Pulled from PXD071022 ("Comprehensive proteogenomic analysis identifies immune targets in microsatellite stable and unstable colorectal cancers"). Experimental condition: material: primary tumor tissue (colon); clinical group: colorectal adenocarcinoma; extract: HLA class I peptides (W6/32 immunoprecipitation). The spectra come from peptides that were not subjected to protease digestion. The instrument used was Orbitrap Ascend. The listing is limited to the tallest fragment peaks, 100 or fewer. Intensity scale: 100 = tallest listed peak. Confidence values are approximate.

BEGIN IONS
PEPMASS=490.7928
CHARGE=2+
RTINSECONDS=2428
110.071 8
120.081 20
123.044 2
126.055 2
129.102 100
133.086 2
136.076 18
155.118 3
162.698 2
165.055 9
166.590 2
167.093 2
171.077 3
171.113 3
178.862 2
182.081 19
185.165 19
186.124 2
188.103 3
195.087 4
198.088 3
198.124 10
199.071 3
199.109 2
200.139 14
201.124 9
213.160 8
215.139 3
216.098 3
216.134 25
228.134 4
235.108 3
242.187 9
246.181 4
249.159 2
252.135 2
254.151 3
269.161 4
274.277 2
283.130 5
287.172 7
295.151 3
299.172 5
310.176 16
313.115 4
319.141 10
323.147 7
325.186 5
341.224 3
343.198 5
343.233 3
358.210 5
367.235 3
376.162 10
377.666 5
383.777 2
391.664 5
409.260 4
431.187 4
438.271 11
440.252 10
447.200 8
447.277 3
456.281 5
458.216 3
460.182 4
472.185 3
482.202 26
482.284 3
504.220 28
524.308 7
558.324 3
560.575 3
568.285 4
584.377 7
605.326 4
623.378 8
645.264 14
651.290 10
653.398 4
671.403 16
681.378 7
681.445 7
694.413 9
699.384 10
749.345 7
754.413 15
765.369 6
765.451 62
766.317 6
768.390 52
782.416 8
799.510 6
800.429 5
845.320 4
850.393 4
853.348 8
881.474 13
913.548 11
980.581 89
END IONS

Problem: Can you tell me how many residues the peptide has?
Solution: Length: 9 residues.

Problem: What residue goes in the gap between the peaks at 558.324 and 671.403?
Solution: The spacing comes out at 113.079. That corresponds to leucine or isoleucine (L/I), residue mass 113.084.

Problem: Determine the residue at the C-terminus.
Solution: Y = tyrosine.

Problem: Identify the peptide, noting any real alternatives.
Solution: SKAAVTLKY (prob. 0.99)

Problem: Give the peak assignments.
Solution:
182.081 y1
310.176 y2
524.308 y4
623.378 y5
694.413 y6
765.451 y7
447.277 y8²⁺
216.134 b2
287.172 b3
358.210 b4
558.324 b6
671.403 b7
799.510 b8
438.271 y8-H2O²⁺
198.124 b2-H2O
199.109 b2-NH3
269.161 b3-H2O
440.252 b5-NH3
653.398 b7-H2O
482.284 precursor-NH3²⁺
980.581 precursor
343.198 int. AAVT
343.233 int. TLK
136.076 immonium Y
Another precursor seems to contribute: QSDFGAGHY, charge 2, m/z 491.21; its peaks: b2 216.098, y2 319.141, y3 376.162, y4 447.200, y5 504.220, y6 651.290, y7 766.317, y8 853.348